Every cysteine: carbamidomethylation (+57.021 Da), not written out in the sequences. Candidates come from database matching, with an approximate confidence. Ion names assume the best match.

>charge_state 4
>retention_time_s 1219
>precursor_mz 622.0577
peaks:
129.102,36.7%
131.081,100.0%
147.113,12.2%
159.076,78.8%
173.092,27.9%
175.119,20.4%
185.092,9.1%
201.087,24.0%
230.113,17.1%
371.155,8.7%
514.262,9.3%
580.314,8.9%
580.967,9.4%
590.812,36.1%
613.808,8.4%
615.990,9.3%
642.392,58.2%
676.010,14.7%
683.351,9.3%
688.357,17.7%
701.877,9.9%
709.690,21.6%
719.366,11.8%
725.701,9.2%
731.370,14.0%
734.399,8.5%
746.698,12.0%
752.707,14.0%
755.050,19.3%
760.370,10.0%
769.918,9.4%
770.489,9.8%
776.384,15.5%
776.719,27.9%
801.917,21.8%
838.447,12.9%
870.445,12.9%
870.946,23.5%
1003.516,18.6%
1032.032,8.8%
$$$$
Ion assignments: 175.12: y1 +R; 642.39: y5; 770.49: y6 +K; 580.31: y9++ +NQM[+15.9949]; 701.88: y11++ +KD; 801.92: y13++ +AE; 870.45: y14++ +H; 676.01: y17+++ +SAQ; 709.69: y18+++ +T; 752.71: y19+++ +E; 776.38: y20+++ +A; 159.08: b2 +SA; 230.11: b3 +A; 769.92: y13-CH4SO++; 838.45: y14-CH4SO++; 131.08: a2; 173.09: int(AE-CO); 201.09: int(AE); 776.72: y20+++ isotope; 870.95: y14++ isotope
Hits:
#1 SAAETSAQHAEKDNQM[+15.9949]KPKLER: secure, 99%
Mods: oxidation on M16
Elemental formula: C101H169N33O38S
Share of listed intensity explained: 66%
Cleavages seen: 11 of 21
From protein: Ankyrin-3 (ANK3, Q12955)
Species: Homo sapiens

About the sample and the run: The sample originates from Homo sapiens. Conditions of this sample: clinical group: histologically normal; time: adult; material: frontal cortex; extract: basic reversed-phase peptide fractionation; method: basic reversed-phase fractionation, LTQ Orbitrap Elite; fraction: 06. For digestion, trypsin was used. Which fragmentation method? HCD.